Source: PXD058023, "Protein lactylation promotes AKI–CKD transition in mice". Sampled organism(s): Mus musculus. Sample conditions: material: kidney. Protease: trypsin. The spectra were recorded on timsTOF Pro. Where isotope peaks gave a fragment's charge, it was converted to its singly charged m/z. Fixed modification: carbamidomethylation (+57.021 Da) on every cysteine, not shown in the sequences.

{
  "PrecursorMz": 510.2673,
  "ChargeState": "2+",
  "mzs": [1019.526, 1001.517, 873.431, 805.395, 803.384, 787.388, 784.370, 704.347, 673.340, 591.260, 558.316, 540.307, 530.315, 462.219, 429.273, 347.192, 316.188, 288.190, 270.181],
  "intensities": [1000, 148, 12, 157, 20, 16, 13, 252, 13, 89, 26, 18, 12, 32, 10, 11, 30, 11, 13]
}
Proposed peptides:
* K[hydroxyisobutyryl]TLEDEAK - fairly confident
Modifications: hydroxyisobutyrylation on K1 | Molecular formula: C43H74N10O18 | Monoisotopic mass: 1018.5183 Da | Precursor error: +1.8 ppm | Explained intensity: 90% | Cleavages seen: 6 of 7 | Source protein: Myosin-9 (Myh9, Q8VDD5) | Measured neutral mass: 1018.520 Da | Residues the ladder does not order: E6-A7
Peak assignments:
mz,ion
288.190,a2
316.188,b2
347.192,y3
429.273,b3
462.219,y4
530.315,a4
540.307,b4-H2O
558.316,b4
591.260,y5
673.340,b5
704.347,y6
784.370,b6-H2O
787.388,y7-H2O
805.395,y7
873.431,b7
1019.526,p